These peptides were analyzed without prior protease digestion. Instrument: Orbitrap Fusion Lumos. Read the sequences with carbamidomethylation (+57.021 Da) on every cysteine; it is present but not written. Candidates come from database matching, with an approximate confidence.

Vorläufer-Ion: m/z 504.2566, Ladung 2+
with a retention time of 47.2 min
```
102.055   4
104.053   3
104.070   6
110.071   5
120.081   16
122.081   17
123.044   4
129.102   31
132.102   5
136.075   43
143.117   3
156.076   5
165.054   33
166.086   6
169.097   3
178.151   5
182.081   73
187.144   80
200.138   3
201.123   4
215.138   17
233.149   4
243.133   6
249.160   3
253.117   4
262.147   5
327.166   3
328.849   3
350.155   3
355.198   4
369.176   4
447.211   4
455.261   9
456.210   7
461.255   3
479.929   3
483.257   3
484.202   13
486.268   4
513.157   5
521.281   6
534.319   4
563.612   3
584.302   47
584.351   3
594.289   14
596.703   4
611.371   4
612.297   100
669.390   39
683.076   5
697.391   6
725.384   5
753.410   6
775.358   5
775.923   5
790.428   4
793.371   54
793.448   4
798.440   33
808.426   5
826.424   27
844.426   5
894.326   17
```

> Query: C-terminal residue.
It is tyrosine (Y).

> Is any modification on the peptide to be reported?
Modifications to report: none.

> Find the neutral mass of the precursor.
1006.499 Da, found by subtracting 1.00728 from the m/z and multiplying the difference by 2.

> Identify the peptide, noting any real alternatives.
APNISEITY
P(correct): 98%
Competing matches: -

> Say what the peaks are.
102.06,imm E
136.08,imm Y
169.10,b2
182.08,y1
455.26,a5
483.26,b5
584.30,a6
594.29,b6-H2O
612.30,b6
697.39,a7
725.38,b7
808.43,b8-H2O
826.42,b8

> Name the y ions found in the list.
y1.